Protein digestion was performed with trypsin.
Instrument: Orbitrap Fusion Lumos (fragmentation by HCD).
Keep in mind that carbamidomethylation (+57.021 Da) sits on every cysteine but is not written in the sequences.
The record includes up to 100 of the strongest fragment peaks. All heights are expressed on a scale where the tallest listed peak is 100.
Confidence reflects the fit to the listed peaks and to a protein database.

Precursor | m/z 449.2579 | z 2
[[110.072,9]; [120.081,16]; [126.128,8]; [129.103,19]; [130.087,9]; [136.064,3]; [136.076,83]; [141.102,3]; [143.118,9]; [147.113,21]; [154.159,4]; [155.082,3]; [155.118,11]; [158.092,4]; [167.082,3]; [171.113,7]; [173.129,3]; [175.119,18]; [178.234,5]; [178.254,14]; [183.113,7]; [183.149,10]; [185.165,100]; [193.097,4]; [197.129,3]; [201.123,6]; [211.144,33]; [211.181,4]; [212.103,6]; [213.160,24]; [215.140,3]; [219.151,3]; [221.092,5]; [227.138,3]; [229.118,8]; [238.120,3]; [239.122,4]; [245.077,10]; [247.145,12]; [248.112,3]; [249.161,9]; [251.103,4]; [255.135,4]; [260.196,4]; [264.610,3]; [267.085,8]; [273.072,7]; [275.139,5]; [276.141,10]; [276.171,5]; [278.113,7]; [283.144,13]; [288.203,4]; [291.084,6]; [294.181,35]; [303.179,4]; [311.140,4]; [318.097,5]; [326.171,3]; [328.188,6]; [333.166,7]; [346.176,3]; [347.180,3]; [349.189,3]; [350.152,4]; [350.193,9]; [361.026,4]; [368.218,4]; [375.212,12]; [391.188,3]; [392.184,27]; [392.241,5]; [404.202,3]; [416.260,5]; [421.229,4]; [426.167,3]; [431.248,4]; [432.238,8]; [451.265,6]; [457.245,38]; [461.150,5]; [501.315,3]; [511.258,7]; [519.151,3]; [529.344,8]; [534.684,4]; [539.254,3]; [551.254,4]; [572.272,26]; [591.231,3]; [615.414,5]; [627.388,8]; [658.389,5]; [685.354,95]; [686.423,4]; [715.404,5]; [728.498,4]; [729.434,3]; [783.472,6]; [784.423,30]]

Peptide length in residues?
7 residues in total.

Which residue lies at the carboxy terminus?
Lysine, i.e. K.

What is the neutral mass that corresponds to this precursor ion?
Evaluating 2 × (m/z − 1.00728) gives 896.501 Da.

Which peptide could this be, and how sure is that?
LVLDYFK
ID confidence: 0.99

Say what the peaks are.
147.113 (y1+), 294.181 (y2+), 457.245 (y3+), 572.272 (y4+), 685.354 (y5+), 784.423 (y6+), 213.160 (b2+), 129.103 (y1-H2O+), 130.087 (y1-NH3+), 276.171 (y2-H2O+), 185.165 (a2+), 201.123 (int(LD-CO)), 229.118 (int(LD)), 283.144 (int(YF-CO)), 311.140 (int(YF)), 328.188 (int(VLD)), 392.184 (int(LDY)), 426.167 (int(DYF)), 539.254 (int(LDYF)), 120.081 (imm F), 136.076 (imm Y)